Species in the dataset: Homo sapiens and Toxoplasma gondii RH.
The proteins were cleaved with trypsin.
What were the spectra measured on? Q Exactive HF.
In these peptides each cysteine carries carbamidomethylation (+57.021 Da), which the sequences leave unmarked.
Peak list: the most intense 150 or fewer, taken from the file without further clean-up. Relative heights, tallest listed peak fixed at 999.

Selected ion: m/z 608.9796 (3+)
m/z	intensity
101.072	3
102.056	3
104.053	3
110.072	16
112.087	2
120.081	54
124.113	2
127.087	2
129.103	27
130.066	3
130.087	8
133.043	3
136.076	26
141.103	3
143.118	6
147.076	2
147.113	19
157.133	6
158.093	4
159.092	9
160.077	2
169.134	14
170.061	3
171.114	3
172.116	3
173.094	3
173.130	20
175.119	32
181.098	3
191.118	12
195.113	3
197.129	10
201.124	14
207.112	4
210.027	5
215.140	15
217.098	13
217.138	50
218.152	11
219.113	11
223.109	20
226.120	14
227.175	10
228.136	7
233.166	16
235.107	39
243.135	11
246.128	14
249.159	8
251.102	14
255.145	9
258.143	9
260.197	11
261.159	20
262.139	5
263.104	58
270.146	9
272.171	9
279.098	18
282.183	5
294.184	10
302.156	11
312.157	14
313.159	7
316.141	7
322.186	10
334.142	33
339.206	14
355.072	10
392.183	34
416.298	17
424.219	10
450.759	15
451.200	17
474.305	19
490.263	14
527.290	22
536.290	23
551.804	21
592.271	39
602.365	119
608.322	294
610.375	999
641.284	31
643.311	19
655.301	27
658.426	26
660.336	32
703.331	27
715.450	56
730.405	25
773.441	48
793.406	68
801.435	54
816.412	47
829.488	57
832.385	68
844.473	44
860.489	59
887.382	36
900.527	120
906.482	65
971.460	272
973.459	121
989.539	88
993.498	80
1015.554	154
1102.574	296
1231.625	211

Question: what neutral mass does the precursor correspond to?
1823.917 Da = 3 × (m/z − 1.00728).

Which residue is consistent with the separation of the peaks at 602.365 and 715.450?
The gap amounts to 113.085; the matching residue is leucine or isoleucine (L/I) at residue mass 113.084.

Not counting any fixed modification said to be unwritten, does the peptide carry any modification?
No, none.

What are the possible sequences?
#1 FDAFLESDANLGELKR [confident, 99%]

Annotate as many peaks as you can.
y10 (1102.574) | y11 (1231.625) | y9 (1015.554) | y8 (900.527) | y5 (602.365) | b2 (263.104) | y7 (829.488) | y6 (715.450) | imm. F (120.081) | a2 (235.107) | b3 (334.142) | y1 (175.119) | y10++ (551.804) | y3 (416.298) | y8++ (450.759) | y1-NH3 (158.093) | imm. E (102.056) | imm. R-NH3 (112.087)

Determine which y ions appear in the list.
y1, y3, y5, y6, y7, y8, y9, y10 and y11.